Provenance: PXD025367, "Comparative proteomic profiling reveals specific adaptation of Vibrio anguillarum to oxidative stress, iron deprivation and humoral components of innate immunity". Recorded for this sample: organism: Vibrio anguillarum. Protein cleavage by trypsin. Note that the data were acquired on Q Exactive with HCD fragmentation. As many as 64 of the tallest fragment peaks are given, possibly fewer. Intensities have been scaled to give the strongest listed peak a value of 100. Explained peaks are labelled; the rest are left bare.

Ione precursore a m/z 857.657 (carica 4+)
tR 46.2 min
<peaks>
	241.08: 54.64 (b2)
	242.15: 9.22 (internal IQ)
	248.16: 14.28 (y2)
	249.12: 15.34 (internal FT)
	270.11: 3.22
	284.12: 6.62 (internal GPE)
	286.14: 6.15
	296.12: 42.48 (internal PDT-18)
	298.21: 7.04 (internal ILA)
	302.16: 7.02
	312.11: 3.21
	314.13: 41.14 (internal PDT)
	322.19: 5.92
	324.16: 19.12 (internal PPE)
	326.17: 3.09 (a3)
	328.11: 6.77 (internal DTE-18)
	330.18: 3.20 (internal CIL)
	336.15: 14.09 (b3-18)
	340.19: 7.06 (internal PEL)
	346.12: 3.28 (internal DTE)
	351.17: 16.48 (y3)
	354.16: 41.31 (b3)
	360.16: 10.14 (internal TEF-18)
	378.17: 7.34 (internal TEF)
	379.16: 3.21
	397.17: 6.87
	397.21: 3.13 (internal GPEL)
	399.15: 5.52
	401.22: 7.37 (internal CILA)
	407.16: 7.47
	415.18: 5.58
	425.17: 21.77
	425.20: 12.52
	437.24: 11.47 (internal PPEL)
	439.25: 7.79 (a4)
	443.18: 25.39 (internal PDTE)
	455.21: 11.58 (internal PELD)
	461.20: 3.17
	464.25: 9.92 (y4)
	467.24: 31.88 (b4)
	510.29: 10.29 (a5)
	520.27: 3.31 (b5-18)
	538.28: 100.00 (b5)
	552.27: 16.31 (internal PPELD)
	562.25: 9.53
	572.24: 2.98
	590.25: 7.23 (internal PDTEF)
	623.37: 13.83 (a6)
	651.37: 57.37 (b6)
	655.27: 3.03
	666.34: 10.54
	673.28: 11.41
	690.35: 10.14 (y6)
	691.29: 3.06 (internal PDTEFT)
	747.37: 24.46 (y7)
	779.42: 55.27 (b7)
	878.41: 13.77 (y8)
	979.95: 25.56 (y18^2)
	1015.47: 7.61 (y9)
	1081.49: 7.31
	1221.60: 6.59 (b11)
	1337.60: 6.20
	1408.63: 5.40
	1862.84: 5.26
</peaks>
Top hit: HCILAIQPDTEFTPPELDASSFHMGPELCTK, high, 99%
Elemental formula: C151H231N37O48S3
Bond coverage: 15 of 30